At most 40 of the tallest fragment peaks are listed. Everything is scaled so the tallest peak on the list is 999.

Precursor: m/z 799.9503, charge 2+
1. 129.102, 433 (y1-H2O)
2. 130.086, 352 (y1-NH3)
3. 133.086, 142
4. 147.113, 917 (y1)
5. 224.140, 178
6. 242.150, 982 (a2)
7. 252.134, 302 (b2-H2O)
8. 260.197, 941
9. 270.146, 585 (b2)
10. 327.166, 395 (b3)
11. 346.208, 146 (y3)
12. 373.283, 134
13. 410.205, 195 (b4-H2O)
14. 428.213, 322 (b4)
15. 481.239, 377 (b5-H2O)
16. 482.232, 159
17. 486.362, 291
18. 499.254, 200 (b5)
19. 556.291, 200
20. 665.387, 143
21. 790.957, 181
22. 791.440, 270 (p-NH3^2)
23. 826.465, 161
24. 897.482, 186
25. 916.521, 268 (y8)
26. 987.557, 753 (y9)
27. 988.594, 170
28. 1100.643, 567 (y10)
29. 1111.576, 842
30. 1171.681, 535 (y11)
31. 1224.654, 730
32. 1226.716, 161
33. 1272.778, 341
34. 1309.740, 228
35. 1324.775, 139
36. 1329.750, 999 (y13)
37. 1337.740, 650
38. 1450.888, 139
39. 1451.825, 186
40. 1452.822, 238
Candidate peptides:
  (+42.01)-NLGTALAELRTAAQK (prob. 99%)
Chemical formula: C68H119N21O23 | Mass error: +4.5 ppm | Bonds covered: 8 of 14 | Protein match: Talin-1 (TLN1, Q9Y490) | Protein's organism: Homo sapiens | Precursor neutral mass: 1597.886 Da | Order not shown by the fragments: N1-L2, E8-A12, A13-Q14

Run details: Sampled organism(s): Homo sapiens. Peptides were generated by digestion with trypsin. Fragmentation mode: HCD.